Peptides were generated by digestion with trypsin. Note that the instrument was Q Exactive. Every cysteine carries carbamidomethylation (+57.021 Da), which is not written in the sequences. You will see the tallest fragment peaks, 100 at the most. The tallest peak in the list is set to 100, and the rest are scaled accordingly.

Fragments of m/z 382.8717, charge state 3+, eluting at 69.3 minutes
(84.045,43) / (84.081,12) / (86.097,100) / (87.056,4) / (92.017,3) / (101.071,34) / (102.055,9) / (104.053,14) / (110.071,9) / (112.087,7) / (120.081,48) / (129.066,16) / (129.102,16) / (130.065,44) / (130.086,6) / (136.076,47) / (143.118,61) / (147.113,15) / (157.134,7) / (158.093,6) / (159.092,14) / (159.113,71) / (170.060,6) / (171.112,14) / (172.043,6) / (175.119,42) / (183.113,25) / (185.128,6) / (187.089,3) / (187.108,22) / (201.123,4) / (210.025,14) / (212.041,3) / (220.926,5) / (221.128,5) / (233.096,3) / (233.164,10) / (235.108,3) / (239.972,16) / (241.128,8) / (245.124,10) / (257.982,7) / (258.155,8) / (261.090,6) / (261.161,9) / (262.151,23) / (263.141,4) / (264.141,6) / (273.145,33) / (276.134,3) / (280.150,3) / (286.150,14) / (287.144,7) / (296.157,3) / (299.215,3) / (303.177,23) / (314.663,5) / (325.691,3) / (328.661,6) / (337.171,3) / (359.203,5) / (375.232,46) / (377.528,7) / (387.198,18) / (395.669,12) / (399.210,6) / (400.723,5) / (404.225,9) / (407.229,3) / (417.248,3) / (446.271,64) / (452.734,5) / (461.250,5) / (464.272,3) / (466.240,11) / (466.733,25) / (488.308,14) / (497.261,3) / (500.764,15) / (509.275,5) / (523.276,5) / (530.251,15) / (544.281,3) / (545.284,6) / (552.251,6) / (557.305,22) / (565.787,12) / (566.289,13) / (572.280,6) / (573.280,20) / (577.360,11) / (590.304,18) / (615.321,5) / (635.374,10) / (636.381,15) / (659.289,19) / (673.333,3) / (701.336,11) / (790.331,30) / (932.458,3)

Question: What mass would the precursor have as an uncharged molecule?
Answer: The calculation (m/z − 1.00728) × 3 returns 1145.593 Da.

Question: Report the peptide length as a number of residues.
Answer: The peptide has 9 residues.

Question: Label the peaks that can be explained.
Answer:
175.119: y1 +R
262.151: y2 +S
375.232: y3 +L
446.271: y4 +A
523.276: y8 2+
258.155: b2 +TR
387.198: b3 +E
573.280: b4 +W
287.144: b4 2+
701.336: b5 +Q
158.093: y1-NH3
245.124: y2-NH3
557.305: y5-NH3
241.128: b2-NH3
359.203: a3
545.284: a4
84.045: E-H2O immonium
86.097: L/I immonium
101.071: Q immonium
102.055: E immonium
112.087: R-NH3 immonium
159.092: W immonium

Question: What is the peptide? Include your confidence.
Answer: TREWQALSR
Estimated probability: 99%

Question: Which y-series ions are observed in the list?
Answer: y1, y2, y3, y4 and y8.

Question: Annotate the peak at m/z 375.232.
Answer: The ion observed at m/z 375.232 is y3. It represents the last 3 residues (LSR), charge 1+.

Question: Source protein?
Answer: Putrescine--pyruvate aminotransferase (spuC, Q9I6J2), residues 10 to 18.

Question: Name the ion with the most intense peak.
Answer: m/z 86.097 corresponds to L/I immonium, i.e. the immonium ion of leucine or isoleucine.